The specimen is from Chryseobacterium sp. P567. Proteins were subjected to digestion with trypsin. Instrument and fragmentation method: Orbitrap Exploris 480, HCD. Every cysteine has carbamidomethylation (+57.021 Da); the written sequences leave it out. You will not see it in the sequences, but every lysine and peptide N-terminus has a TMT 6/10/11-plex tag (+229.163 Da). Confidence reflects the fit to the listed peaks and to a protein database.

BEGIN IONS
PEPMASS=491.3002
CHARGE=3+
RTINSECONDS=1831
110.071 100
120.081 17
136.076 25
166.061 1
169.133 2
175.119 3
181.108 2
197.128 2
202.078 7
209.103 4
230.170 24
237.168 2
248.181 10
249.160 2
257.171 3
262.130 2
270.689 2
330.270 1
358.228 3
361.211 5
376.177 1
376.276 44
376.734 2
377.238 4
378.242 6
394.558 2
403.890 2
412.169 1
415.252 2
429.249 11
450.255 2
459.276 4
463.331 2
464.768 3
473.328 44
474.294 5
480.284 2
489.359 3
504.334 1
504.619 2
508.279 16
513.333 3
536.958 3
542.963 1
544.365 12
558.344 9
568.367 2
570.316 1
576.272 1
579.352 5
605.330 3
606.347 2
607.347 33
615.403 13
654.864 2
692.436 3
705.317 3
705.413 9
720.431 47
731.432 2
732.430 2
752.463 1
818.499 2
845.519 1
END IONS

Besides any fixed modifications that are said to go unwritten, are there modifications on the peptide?
No.

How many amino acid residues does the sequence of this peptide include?
9 residues long.

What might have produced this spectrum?
MFVLHAAPK
Chance of being right: 0.99

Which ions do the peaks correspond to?
110.071 imm. H | 120.081 imm. F | 181.108 internal HA-28 | 209.103 internal HA | 230.170 tag ion | 237.168 y2(2+) | 361.211 b1 | 376.276 y1 | 376.734 y5(2+) | 429.249 b5(2+) | 464.768 b6(2+) | 473.328 y2 | 474.294 y7-17(2+) | 480.284 a2 | 508.279 b2 | 544.365 y3 | 579.352 a3 | 607.347 b3 | 615.403 y4 | 692.436 a4 | 720.431 b4 | 752.463 y5

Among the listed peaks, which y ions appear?
y1, y2, y3, y4 and y5.

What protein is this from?
Permuted papain-like amidase enzyme, YaeF/YiiX, C92 family (EU348_05770, A0A411DTZ0, Chryseobacterium indologenes), residues 62 to 70.

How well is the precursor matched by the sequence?
Theoretical m/z 491.3002; mass error +0.1 ppm.

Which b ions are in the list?
b1, b2, b3, b4, b5 and b6.